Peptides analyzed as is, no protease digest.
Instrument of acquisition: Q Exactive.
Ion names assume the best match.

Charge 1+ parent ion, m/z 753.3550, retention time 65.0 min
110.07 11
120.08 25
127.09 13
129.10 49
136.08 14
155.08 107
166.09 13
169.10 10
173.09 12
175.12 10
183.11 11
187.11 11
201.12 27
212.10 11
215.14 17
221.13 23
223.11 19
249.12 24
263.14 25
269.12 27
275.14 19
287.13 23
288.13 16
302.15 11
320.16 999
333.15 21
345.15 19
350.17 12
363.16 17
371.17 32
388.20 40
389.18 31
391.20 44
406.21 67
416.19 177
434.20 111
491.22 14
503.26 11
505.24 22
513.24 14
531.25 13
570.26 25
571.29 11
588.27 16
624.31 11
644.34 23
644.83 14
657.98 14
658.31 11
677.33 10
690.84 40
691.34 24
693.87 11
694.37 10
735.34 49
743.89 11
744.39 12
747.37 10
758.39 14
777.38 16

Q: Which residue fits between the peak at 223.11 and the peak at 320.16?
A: The spacing comes out at 97.05. That corresponds to proline (P), residue mass 97.05.

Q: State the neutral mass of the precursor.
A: Using (m/z − 1.00728) × 1, the mass is 752.348 Da.

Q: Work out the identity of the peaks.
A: [(120.08, "imm. F"), (127.09, "PG-28 internal"), (155.08, "PG internal"), (166.09, "y1"), (169.10, "AP internal"), (221.13, "a2"), (223.11, "y2"), (249.12, "b2"), (302.15, "y3-18"), (320.16, "y3"), (333.15, "FGGA internal"), (345.15, "b4-18"), (363.16, "b4"), (391.20, "y4"), (406.21, "a5"), (416.19, "b5-18"), (434.20, "b5"), (503.26, "a6"), (505.24, "y6"), (513.24, "b6-18"), (531.25, "b6"), (570.26, "b7-18"), (588.27, "b7"), (735.34, "p-18")]

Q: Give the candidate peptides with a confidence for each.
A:
1. TFGGAPGF, probability 99%

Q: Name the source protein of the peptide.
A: Desmin (Des, P31001), residues 17 to 24.